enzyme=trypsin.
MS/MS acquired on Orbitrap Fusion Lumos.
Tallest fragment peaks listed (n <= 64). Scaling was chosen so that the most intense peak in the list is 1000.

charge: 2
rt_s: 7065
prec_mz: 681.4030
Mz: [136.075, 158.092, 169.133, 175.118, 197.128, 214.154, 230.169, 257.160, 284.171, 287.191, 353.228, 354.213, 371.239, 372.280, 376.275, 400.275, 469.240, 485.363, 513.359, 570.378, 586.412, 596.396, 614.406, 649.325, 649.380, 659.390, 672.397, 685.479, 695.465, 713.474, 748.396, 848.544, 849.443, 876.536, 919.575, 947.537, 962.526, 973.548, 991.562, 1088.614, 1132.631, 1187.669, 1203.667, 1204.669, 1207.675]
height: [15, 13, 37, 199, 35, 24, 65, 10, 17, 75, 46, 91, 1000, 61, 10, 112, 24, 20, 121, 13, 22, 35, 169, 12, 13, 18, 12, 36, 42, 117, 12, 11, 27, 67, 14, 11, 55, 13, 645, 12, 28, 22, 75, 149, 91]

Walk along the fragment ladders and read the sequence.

The precursor m/z of 681.4030 at charge 2+ translates to a neutral mass of 1360.791 Da.

In the y series, reading runs from the C-terminus and begins at water plus a proton (19.018):
y1 175.118: +156.100 = R
y3 371.239: +196.121 = a gap that may be P + V (this step gives no order)
y5 649.325: +278.086 = a gap that may be D + Y, or M + M(+15.99) (this step gives no order)
y6 748.396: +99.071 = V
y7 849.443: +101.047 = T
y8 962.526: +113.083 = L/I
The last y ion falls 399.27 short of MH+, which corresponds to a gap that may be A + V, or G + L/I, after taking off the terminal +229.16 (this step gives no order)

For the b series, read from the N-terminus and start from a proton (1.007):
b1 287.191: +286.184 = G with the terminal +229.16
b2 400.275: +113.084 = L/I
b3 513.359: +113.084 = L/I
b4 614.406: +101.047 = T
b5 713.474: +99.068 = V
b6 876.536: +163.062 = Y
b7 991.562: +115.026 = D
b8 1088.614: +97.052 = P
Spacing between the final b ion and MH+ minus water: 255.17 = a gap that may be R + V (this step gives no order)

Between the cleavages of b 1088.614 and y 175.118, by the precursor mass: 99.07 = V

matched_peptide = [TMT6plex]-GILTVYDPVR; calculated_mass = 1360.792 Da. Telling L from I takes more than these masses.

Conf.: 0.99
Fragment ions: imm. Y = 136.075; y1-17 = 158.092; internal PV-28 = 169.133; y1 = 175.118; internal PV = 197.128; tag ion = 230.169; y2-17 = 257.160; b1 = 287.191; y3-18 = 353.228; y3-17 = 354.213; y3 = 371.239; a2 = 372.280; b2 = 400.275; y4-17 = 469.240; a3 = 485.363; b3 = 513.359; a4 = 586.412; b4-18 = 596.396; b4 = 614.406; y5 = 649.325; parent-18^2 = 672.397; a5 = 685.479; b5-18 = 695.465; b5 = 713.474; y6 = 748.396; a6 = 848.544; y7 = 849.443; b6 = 876.536; y8 = 962.526; b7-18 = 973.548; b7 = 991.562; b8 = 1088.614